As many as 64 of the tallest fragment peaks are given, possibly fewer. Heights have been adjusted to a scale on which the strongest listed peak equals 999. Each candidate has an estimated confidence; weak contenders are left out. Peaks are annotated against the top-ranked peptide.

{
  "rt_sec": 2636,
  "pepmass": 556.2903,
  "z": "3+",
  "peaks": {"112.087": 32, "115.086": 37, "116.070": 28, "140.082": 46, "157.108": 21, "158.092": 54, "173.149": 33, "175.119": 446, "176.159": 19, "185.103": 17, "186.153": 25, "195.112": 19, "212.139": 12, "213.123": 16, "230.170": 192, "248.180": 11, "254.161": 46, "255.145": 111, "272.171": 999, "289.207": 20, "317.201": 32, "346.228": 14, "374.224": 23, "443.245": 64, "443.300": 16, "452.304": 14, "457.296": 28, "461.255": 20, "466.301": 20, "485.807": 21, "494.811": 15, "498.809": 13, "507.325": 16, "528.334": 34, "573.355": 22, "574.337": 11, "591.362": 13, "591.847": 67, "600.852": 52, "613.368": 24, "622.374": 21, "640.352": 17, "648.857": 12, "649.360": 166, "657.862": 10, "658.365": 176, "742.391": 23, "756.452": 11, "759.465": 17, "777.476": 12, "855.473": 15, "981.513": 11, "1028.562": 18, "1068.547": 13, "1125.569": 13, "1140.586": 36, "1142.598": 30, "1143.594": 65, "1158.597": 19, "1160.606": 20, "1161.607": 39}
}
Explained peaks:
- 112.087: immonium R-NH3
- 157.108: y1-H2O
- 158.092: y1-NH3
- 175.119: y1
- 230.170: cleaved tag
- 254.161: y2-H2O
- 255.145: y2-NH3
- 272.171: y2
- 289.207: a1
- 317.201: b1
- 346.228: a2
- 374.224: b2
- 443.245: b3-H3PO4
- 457.296: b5-H3PO4++
- 485.807: b6-H3PO4++
- 591.847: b8-H3PO4++
- 649.360: b9-H3PO4++
Leading candidate: [TMT6plex]-SGS[Phospho]LK[TMT6plex]GPDDPR (prob. 99%)
Chemical formula: C62[13C]8H118N17[15N]2O25P
Calculated mass: 1665.8493 Da
Precursor mass error: -0.1 ppm
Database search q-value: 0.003
Protein match: Protein bicaudal D homolog 1 (BICD1, Q96G01)
Location: 546-556
Precursor neutral mass: 1665.849 Da
Order not fixed by the main ion series: S3-D9

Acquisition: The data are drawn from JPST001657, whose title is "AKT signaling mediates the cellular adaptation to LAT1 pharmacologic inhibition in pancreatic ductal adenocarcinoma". Sample source (organism): Homo sapiens. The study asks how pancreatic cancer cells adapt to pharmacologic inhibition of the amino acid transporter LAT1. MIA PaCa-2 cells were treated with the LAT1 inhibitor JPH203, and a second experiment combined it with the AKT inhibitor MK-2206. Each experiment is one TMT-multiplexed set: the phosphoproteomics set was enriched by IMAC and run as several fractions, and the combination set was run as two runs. The proteins had been digested by trypsin. What were the spectra measured on? Q Exactive.